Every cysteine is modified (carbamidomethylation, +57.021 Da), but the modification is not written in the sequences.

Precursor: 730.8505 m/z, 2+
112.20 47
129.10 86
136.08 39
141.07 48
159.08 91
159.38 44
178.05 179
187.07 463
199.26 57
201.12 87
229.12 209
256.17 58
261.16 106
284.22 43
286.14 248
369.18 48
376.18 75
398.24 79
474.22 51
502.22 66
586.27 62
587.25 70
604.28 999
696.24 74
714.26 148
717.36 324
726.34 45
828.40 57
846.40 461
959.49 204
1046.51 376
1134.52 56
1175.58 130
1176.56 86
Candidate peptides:
#1 GEVESIELPMDNK, 0.99
Formula: C61H101N15O24S
Calculated monoisotopic mass: 1459.6865 Da
Bond coverage: 9 of 12
Protein match: Heterogeneous nuclear ribonucleoprotein D0 (HNRNPD, Q14103)
Location: 206-218
Peptide ends: one end was not made by the enzyme
Residues whose order the peaks leave open: G1-E2, P9-M10, N12-K13
Peak annotations: 129.10 y1-H2O; 159.08 a2; 187.07 b2; 201.12 internal-SI; 229.12 internal-EV; 261.16 y2; 286.14 b3; 376.18 y3; 502.22 b5; 586.27 y5-H2O; 587.25 y5-NH3; 604.28 y5; 717.36 y6; 726.34 b7-H2O; 828.40 y7-H2O; 846.40 y7; 959.49 y8; 1046.51 y9; 1175.58 y10

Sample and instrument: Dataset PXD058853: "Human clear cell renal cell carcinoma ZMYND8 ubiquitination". Sample species: Homo sapiens. The study asks how the ubiquitin ligase adaptor SPOP modifies ZMYND8 in clear cell renal cell carcinoma and drives mTOR inhibitor resistance. For this dataset, tagged ZMYND8 was co-expressed with ubiquitin and SPOP in 293T cells and immunopurified (anti-HA or anti-Flag) to map ubiquitination sites. Sample details: strain: HEK293T; material: cell lysate immunoprecipitate; genotype: overexpression of tagged ZMYND8, ubiquitin and SPOP. Digestion protease: trypsin. The mass spectrometer was LTQ Orbitrap Elite. Fragments with a clear isotope pattern were recalculated as singly charged ions.